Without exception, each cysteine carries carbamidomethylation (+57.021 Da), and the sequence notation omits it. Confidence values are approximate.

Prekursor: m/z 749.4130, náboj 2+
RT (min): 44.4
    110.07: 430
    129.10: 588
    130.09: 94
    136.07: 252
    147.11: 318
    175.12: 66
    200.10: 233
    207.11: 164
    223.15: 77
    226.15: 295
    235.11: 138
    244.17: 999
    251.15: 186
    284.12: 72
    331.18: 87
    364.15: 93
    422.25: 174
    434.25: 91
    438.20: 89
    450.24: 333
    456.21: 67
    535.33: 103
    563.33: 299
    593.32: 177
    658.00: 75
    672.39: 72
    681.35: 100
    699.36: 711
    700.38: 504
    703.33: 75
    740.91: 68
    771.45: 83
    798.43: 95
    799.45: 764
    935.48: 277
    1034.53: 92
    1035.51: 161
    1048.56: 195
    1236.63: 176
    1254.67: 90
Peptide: AQLHLHVPEGATPK - secure
Precursor error: +1.0 ppm; Share of listed intensity explained: 85%; Bond coverage: 8 of 13; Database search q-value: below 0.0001
Ion assignments:
- y2, 244.17
- b7, 799.45
- y7, 699.36
- y1-H2O, 129.10
- b6, 700.38
- Imm-H, 110.07
- b4, 450.24
- y1, 147.11
- b5, 563.33
- y2-H2O, 226.15
- y9, 935.48
- b2, 200.10
- y10, 1048.56
- internal LH, 251.15
- y11++, 593.32
- b12-H2O, 1236.63
- a4, 422.25
- a5, 535.33
- y7-H2O, 681.35
- y8, 798.43
- y1-NH3, 130.09
- b12, 1254.67
- a7, 771.45
- internal LH-CO, 223.15
- internal PEG, 284.12
- a6, 672.39
- precursor-NH3++, 740.91
- internal PEGAT, 456.21

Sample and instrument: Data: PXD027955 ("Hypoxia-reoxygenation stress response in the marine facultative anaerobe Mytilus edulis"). The specimen is from Mytilus edulis. Recorded for this sample: material: digestive gland mitochondria; extract: phosphoprotein enrichment; treatment: hypoxia-reoxygenation (10 min anoxia, 15 min reoxygenation). The protease here was trypsin. Measurements were performed with Q Exactive as the instrument.